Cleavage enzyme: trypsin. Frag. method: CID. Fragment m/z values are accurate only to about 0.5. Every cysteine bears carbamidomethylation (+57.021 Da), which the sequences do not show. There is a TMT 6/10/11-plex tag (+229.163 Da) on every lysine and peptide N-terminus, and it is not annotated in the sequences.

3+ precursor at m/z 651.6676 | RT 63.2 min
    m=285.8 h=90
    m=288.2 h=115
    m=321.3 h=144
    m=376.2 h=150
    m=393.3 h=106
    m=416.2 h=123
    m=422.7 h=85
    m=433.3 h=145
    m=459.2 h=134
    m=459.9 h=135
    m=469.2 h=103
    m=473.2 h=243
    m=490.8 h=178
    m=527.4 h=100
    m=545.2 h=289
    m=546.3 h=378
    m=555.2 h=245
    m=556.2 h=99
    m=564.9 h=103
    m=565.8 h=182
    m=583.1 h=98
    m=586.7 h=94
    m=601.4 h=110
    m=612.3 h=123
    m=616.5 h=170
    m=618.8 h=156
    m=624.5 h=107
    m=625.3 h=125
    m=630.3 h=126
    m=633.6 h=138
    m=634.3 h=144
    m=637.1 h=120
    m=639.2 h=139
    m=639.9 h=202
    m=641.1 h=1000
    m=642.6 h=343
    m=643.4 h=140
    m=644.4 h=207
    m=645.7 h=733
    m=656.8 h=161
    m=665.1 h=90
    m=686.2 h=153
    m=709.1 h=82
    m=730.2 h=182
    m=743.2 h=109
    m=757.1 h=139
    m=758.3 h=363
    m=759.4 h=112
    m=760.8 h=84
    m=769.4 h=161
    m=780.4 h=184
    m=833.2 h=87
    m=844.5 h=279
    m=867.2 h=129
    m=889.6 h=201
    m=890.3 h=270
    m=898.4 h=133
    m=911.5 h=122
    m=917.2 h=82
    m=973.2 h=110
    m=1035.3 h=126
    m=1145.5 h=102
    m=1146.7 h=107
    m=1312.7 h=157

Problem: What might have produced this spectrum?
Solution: {"ENPAPELENGQEQLR": "99%"}

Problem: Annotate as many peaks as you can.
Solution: 288.2 [y(2)], 416.2 [y(3)], 422.7 [y(7)^2+], 473.2 [b(2)], 490.8 [b(7)^2+], 527.4 [y(4)-18], 545.2 [y(4)], 546.3 [b(8)-18^2+], 555.2 [b(8)^2+], 612.3 [b(9)^2+], 641.1 [b(10)^2+ or b(4)], 645.7 [p-18^3+], 656.8 [y(11)^2+], 730.2 [y(6)], 769.4 [b(12)^2+], 844.5 [y(7)], 973.2 [y(8)], 1312.7 [y(11)]

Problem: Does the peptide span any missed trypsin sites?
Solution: No.

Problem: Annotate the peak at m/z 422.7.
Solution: Ion y(7)^2+ is the peak at m/z 422.7: the last 7 residues (NGQEQLR), charge 2+.

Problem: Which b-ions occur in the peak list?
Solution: b2, b7, b8, b9 and b12.